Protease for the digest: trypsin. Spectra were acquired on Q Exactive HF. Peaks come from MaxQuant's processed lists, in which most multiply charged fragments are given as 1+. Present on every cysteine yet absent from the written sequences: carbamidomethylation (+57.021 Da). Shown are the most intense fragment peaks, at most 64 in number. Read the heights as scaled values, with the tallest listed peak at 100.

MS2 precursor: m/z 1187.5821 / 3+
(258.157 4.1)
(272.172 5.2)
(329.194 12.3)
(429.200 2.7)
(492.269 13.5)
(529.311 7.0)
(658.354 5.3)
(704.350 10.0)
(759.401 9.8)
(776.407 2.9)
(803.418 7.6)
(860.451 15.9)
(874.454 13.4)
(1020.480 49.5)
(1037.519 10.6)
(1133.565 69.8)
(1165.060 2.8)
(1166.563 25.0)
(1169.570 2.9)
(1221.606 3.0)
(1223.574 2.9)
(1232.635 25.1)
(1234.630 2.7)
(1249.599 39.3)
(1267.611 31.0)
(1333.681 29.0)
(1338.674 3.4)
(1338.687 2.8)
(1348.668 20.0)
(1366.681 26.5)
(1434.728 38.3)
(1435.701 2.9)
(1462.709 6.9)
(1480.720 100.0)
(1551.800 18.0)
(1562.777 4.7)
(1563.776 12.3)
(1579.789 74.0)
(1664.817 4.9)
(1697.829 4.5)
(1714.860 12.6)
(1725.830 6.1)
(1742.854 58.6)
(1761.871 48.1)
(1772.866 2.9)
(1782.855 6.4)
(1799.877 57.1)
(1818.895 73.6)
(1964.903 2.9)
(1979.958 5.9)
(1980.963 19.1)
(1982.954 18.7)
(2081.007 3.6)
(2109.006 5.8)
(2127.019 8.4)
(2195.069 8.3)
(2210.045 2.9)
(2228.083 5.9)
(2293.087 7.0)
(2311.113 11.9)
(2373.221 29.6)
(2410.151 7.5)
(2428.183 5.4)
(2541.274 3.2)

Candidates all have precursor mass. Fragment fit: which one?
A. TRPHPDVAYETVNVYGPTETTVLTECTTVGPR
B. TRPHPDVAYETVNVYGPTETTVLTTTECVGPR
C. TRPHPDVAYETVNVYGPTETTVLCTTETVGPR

C (TRPHPDVAYETVNVYGPTETTVLCTTETVGPR).

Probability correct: 0.99
Identified fragments: b2 258.157, y2 272.172, y3 329.194, int PTET 429.200, b4 492.269, y5 529.311, y6 658.354, b6 704.350, y7 759.401, b7 803.418, y8 860.451, b8 874.454, y9 1020.480, b9 1037.519, y10 1133.565, b21^2 1165.060, b10 1166.563, y11 1232.635, b11-18 1249.599, b11 1267.611, y12 1333.681, a12 1338.687, b12-18 1348.668, b12 1366.681, y13 1434.728, b13-18 1462.709, b13 1480.720, a14 1551.800, b14-17 1562.777, y14 1563.776, b14 1579.789, y15 1664.817, a15 1714.860, b15-17 1725.830, b15 1742.854, y16 1761.871, b16-17 1782.855, b16 1799.877, y17 1818.895, b18-18 1979.958, b18-17 1980.963, b19-18 2109.006, b19 2127.019, y20 2195.069, b20-18 2210.045, b20 2228.083, b21-18 2311.113, b22 2428.183, b23 2541.274